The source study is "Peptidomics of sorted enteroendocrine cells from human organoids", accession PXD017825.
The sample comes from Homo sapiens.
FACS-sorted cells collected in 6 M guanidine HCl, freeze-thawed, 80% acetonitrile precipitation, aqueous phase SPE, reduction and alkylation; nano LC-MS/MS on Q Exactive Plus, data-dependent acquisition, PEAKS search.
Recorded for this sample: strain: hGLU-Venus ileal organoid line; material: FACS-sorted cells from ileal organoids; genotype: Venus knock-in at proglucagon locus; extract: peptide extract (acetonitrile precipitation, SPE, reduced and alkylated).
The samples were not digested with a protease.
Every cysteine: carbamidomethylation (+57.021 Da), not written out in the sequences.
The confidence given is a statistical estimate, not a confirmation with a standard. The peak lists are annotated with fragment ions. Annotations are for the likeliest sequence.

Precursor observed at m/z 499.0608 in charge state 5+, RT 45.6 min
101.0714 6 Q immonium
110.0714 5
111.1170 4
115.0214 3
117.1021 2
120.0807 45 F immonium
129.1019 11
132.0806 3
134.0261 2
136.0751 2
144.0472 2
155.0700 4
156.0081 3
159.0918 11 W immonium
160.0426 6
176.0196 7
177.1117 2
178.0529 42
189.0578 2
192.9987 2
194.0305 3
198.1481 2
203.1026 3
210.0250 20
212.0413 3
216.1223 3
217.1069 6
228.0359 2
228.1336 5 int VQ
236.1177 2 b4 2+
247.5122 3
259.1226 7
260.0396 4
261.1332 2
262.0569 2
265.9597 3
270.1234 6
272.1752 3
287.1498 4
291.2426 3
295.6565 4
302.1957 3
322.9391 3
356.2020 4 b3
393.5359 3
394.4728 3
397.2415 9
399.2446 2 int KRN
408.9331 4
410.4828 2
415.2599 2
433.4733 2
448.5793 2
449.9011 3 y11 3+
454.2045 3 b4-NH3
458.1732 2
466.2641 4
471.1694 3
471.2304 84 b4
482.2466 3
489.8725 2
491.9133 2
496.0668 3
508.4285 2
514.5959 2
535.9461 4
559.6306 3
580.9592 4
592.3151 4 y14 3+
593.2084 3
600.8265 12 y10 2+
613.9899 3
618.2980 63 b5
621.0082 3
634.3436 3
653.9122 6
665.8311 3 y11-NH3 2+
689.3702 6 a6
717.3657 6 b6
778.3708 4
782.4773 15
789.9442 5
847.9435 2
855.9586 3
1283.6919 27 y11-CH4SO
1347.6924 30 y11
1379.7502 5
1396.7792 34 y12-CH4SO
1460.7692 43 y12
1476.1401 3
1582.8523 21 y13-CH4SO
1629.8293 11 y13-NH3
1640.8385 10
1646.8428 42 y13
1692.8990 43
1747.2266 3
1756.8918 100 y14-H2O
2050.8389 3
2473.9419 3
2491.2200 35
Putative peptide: RAQDFVQWLM[Oxidation]NTKRNRNNIA (strong, 90%)
PTMs: oxidation on M10
Calculated mass: 2490.2662 Da
Precursor mass error: +0.6 ppm
Explained intensity: 58%
Bonds covered: 8 of 19
Protein match: Pro-glucagon (GCG, P01275)
Position in protein: 70-89
Species: Homo sapiens
Measured neutral mass: 2490.268 Da